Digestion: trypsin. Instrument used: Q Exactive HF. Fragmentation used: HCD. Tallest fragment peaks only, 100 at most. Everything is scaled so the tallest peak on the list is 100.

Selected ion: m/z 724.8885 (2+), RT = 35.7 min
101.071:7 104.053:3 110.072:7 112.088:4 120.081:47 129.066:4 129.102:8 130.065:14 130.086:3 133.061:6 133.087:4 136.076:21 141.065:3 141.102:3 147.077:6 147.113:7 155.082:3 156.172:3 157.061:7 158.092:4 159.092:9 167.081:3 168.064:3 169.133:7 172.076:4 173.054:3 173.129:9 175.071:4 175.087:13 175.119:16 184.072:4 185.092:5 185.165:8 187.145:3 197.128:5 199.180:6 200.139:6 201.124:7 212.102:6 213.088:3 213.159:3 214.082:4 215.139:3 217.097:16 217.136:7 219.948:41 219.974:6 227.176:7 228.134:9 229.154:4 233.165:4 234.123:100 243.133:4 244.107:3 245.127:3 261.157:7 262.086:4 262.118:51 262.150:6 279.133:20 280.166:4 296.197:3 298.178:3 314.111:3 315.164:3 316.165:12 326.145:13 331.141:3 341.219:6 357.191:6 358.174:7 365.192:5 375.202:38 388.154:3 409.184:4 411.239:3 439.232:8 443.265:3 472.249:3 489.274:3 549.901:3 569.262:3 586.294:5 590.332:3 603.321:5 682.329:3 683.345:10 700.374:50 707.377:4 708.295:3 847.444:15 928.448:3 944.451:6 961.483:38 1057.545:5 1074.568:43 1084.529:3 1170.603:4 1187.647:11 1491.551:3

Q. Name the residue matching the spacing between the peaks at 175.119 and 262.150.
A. Peak-to-peak difference 87.031; matches serine (S), residue mass 87.032.

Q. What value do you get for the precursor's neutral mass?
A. It comes to 1447.762 Da, via (m/z − 1.00728) × 2.

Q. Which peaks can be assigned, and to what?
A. 112.09 [imm R-17], 120.08 [imm F], 158.09 [y(1)-17], 173.13 [int(LS-28)], 175.12 [y(1)], 199.18 [int(IL-28)], 200.14 [int(LN-28)], 201.12 [int(LS)], 212.10 [int(PN)], 227.18 [int(IL)], 228.13 [int(LN)], 234.12 [a(2)], 244.11 [b(2)-18], 245.13 [y(2)-17], 262.12 [b(2)], 262.15 [y(2)], 315.16 [int(NLS)], 326.15 [int(PNN)], 341.22 [int(ILN)], 357.19 [b(3)-18], 358.17 [b(3)-17], 375.20 [b(3)], 439.23 [int(PNNL)], 472.25 [y(4)-17], 489.27 [y(4)], 586.29 [y(5)-17], 603.32 [y(5)], 683.35 [y(6)-17], 700.37 [y(6)], 847.44 [y(7)], 944.45 [y(8)-17], 961.48 [y(8)], 1057.55 [y(9)-17], 1074.57 [y(9)], 1170.60 [b(10)-17], 1187.65 [y(10)]

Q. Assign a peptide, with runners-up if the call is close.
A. NFILNFPNNLSR (99%)

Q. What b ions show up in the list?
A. b2 and b3.

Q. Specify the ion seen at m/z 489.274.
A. m/z 489.274 is identified as y(4), representing the last 4 residues (NLSR), charge 1+.

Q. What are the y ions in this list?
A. y1, y2, y4, y5, y6, y7, y8, y9 and y10.